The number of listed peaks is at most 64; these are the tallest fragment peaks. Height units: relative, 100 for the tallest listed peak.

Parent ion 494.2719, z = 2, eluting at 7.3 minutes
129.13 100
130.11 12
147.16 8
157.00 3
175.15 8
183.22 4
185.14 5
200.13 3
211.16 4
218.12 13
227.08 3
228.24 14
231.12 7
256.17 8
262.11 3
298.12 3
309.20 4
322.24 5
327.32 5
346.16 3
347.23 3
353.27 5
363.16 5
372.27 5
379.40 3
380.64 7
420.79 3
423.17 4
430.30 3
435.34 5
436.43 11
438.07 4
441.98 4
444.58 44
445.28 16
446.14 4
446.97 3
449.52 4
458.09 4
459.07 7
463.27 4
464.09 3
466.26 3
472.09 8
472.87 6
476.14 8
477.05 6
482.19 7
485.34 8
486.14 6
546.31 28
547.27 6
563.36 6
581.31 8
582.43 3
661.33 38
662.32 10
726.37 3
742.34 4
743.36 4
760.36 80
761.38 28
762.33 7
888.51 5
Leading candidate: VKVDSHFR
Chance of being right: 0.99
Modifications: none
Error: -0.5 ppm
Share of listed intensity explained: 47%
Cleavages seen: 6 of 7
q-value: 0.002
Residues whose order the peaks leave open: S5-H6
Marked peaks: 175.15 -> y1; 200.13 -> a2; 211.16 -> b2-NH3; 228.24 -> b2; 256.17 -> b5-H2O++; 309.20 -> b3-H2O; 322.24 -> y2; 327.32 -> b3; 444.58 -> y7++; 485.34 -> p-H2O++; 546.31 -> y4; 547.27 -> y4 isotope; 661.33 -> y5; 662.32 -> y5 isotope; 742.34 -> y6-H2O; 743.36 -> y6-NH3; 760.36 -> y6; 761.38 -> y6 isotope; 888.51 -> y7

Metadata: Source species: Homo sapiens. Sample conditions: material: cerebrospinal fluid; clinical group: non-pregnant. Protein cleavage by trypsin. Tandem mass spectra were obtained on Orbitrap Fusion Lumos by means of HCD fragmentation. Fragments were measured at unit resolution, so match them within 0.5 m/z.